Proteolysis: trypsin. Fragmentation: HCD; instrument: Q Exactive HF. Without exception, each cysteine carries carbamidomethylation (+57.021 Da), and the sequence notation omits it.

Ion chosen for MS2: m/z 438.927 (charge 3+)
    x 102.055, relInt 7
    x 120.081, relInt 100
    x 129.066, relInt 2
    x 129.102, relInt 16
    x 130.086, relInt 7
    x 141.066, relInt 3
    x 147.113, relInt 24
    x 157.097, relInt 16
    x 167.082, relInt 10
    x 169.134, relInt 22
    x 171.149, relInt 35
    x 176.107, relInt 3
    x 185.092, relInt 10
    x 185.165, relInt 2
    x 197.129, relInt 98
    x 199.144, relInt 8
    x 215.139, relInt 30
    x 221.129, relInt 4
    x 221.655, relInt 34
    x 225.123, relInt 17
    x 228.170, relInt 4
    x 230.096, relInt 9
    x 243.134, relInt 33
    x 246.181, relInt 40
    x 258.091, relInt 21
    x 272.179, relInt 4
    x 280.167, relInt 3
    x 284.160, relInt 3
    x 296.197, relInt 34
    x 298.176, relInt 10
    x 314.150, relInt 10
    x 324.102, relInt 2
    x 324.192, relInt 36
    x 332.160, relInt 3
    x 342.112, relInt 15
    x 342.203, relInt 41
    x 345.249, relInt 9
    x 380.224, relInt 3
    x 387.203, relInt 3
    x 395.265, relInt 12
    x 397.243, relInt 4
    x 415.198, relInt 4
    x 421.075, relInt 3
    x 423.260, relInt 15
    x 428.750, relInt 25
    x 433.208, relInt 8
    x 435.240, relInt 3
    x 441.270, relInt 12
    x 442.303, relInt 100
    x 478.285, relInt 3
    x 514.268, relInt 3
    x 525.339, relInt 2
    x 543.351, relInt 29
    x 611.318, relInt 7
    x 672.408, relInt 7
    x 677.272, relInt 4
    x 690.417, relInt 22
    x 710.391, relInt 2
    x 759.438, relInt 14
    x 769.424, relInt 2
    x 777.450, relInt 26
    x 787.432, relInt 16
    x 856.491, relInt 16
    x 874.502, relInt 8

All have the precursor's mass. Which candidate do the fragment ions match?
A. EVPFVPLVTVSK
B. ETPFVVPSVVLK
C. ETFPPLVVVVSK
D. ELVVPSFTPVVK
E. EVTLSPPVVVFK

D, sequence ELVVPSFTPVVK. For the b and y ions, the match counts are 1 for A, 1 for B, 1 for C, 13 for D and 3 for E.

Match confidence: 0.99
Interpreted peaks: 102.055 = a1 | 120.081 = immonium F | 129.102 = y1-H2O | 130.086 = y1-NH3 | 147.113 = y1 | 157.097 = internal PS-CO | 167.082 = internal PS-H2O | 169.134 = internal VP-CO | 171.149 = internal VV-CO | 185.092 = internal PS | 197.129 = internal VP | 199.144 = internal VV | 215.139 = a2 | 221.655 = y4 2+ | 225.123 = b2-H2O | 228.170 = y2-H2O | 243.134 = b2 | 246.181 = y2 | 272.179 = y5 2+ | 280.167 = internal TPV-H2O | 284.160 = internal VPS | 296.197 = internal VVP | 298.176 = internal TPV | 314.150 = internal PSF-H2O | 324.192 = b3-H2O | 332.160 = internal PSF | 342.203 = b3 | 345.249 = y3 | 380.224 = y7-H2O 2+ | 397.243 = internal TPVV | 423.260 = b4-H2O | 428.750 = y8-H2O 2+ | 433.208 = internal PSFT | 441.270 = b4 | 442.303 = y4 | 478.285 = y9-H2O 2+ | 525.339 = y5-H2O | 543.351 = y5 | 672.408 = y6-H2O | 690.417 = y6 | 759.438 = y7-H2O | 777.450 = y7 | 856.491 = y8-H2O | 874.502 = y8